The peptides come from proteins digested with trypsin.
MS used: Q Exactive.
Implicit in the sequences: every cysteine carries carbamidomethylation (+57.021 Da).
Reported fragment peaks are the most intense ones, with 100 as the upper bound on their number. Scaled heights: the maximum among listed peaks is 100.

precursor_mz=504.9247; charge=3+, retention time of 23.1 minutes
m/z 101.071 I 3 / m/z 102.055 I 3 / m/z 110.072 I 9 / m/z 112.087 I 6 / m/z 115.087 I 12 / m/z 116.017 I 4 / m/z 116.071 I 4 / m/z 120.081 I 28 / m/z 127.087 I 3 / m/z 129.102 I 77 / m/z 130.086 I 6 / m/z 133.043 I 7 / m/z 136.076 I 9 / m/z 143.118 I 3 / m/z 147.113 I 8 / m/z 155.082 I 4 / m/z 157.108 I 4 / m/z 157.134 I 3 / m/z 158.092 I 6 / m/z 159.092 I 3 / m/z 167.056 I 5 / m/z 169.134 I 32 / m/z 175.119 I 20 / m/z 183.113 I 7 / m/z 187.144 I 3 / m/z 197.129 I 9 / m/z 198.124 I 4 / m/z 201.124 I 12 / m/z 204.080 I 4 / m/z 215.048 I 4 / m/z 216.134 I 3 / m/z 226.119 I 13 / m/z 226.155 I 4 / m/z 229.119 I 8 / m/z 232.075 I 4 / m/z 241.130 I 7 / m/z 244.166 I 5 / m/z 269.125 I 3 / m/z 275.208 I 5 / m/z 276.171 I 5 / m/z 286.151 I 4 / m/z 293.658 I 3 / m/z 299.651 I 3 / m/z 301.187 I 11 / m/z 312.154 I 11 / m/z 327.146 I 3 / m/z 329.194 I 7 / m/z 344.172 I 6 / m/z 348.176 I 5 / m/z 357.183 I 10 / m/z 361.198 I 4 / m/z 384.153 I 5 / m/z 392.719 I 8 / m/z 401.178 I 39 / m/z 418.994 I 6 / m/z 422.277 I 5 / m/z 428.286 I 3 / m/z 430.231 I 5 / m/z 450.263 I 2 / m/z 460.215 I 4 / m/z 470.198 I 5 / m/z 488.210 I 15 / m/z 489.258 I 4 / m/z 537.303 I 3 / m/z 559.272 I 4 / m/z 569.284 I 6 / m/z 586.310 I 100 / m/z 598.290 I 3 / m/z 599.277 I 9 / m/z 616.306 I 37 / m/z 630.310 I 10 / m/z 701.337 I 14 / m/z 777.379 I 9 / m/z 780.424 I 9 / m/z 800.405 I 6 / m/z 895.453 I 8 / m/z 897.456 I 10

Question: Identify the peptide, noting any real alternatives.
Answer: REDSKPVDPQWR
P(correct): 99%

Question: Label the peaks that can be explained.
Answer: 101.071 imm. Q, 102.055 imm. E, 112.087 imm. R-NH3, 157.108 y1-H2O, 158.092 y1-NH3, 159.092 imm. W, 169.134 internal PV-CO, 175.119 y1, 197.129 internal PV, 198.124 internal PQ-CO, 216.134 internal SK, 226.119 internal PQ, 226.155 internal KP, 269.125 b2-NH3, 286.151 b2, 293.658 y4 2+, 299.651 b5-H2O 2+, 312.154 internal PVD, 344.172 y2-NH3, 348.176 b6-H2O 2+, 357.183 b6 2+, 361.198 y2, 384.153 b3-NH3, 401.178 b3, 460.215 a4, 470.198 b4-H2O, 488.210 b4, 489.258 y3, 569.284 y4-NH3, 586.310 y4, 598.290 b5-H2O, 599.277 b5-NH3, 616.306 b5, 701.337 y5, 800.405 y6, 897.456 y7

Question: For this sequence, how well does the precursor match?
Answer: Calculated m/z 504.9233 implies an error of +2.8 ppm.

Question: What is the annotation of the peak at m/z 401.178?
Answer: The ion b3 gives the peak at m/z 401.178; it corresponds to the first 3 residues (RED), charge 1+.

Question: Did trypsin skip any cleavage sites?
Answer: Missed sites: 1, after R1.